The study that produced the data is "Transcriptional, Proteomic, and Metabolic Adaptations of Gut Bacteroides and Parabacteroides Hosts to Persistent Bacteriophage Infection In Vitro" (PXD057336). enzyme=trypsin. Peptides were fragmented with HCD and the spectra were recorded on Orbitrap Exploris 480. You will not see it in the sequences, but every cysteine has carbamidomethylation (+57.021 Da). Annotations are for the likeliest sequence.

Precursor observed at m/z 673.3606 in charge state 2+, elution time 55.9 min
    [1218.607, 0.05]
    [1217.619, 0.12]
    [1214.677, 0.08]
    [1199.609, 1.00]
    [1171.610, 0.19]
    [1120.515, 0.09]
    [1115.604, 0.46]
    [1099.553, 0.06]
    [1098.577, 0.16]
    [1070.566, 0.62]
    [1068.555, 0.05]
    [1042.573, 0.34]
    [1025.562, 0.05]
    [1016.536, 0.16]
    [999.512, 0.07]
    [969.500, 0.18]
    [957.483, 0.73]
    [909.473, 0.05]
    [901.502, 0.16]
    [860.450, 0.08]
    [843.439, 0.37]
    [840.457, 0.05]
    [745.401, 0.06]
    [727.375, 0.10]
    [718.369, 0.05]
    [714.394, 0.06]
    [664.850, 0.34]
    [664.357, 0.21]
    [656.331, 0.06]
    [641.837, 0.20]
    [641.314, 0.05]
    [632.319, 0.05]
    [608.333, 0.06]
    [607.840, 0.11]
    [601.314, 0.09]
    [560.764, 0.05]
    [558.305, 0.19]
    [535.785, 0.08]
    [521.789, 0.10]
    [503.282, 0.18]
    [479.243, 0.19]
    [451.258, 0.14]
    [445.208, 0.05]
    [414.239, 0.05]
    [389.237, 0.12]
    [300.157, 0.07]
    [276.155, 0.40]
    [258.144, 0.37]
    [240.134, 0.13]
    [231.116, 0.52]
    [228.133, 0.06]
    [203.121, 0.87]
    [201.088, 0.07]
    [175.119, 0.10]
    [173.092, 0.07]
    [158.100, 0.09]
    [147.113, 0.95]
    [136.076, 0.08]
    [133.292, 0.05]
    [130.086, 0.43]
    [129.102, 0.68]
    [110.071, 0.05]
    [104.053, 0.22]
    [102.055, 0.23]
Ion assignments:
y1 147.113
y2 276.155
y3 389.237
y4 503.282
y5 632.319
y6 745.401
y7 901.502
y7^2 451.258
y8 1016.536
y9 1115.604
y9^2 558.305
y10 1214.677
y10^2 607.840
b2 231.116
b4 445.208
b5 601.314
b6 714.394
b7 843.439
b8 957.483
b8^2 479.243
b9 1070.566
b9^2 535.785
b10 1199.609
y1-18 129.102
y1-17 130.086
y2-18 258.144
y8-17 999.512
y9-17 1098.577
a2 203.121
a9 1042.573
a10 1171.610
parent-18^2 664.357
parent-17^2 664.850
NL internal 228.133
immonium E 102.055
immonium M 104.053
Ranked matches:
  MVVDRLENLEK, almost certain, 99%
Elemental formula: C57H100N16O19S | Calculated monoisotopic mass: 1344.7071 Da | Precursor mass error: -0.4 ppm | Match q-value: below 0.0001 | Observed mass: 1344.707 Da | Stretches of unproven order: none